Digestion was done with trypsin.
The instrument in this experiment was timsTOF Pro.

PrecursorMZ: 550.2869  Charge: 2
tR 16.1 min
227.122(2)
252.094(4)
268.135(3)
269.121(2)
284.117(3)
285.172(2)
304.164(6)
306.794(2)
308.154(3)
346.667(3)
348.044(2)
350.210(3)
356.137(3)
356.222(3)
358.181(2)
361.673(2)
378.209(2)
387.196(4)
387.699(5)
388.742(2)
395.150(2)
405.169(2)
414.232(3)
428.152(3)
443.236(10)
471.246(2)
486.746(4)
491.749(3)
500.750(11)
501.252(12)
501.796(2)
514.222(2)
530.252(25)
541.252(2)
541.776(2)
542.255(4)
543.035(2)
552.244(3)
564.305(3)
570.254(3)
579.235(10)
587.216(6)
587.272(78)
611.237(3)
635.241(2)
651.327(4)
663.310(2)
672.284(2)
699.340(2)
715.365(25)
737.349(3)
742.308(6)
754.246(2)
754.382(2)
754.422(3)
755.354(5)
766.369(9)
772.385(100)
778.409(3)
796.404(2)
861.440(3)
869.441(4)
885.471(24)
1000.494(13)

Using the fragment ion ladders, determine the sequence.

Precursor at m/z 550.2869 and 2+, hence neutral mass 1098.559 Da.

y-ion series, C-terminus onward, starting at 19.018 (water plus a proton):
y ion 530.252: +511.234 = residues not identified by this step
y ion 587.272: +57.020 = G
y ion 715.365: +128.093 = K
y ion 772.385: +57.020 = G
y ion 885.471: +113.086 = L/I
y ion 1000.494: +115.023 = D
Delta (MH+ - last y): 99.07 = V

Putting the steps together: VDLGKG[511.234 Da]. This is not a full sequence. L is written for L/I.

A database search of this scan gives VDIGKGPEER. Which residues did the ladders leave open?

The gap of 511.234 is PEER, calculated 511.239.
Its calculated mass is 1098.567 Da, and the precursor gives 1098.559.

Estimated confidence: 99%
Identified fragments: y4 (530.252); y5 (587.272); y6 (715.365); y6²⁺ (358.181); y7 (772.385); y8 (885.471); y8²⁺ (443.236); y9 (1000.494); y9²⁺ (500.750); b8 (796.404); y7-H2O (754.382); y7-NH3 (755.354); y9-H2O²⁺ (491.749); b8-H2O (778.409); precursor-NH3²⁺ (541.776); internal-IGKG (356.222); internal-DIGK (414.232); y9²⁺ M+1 (501.252)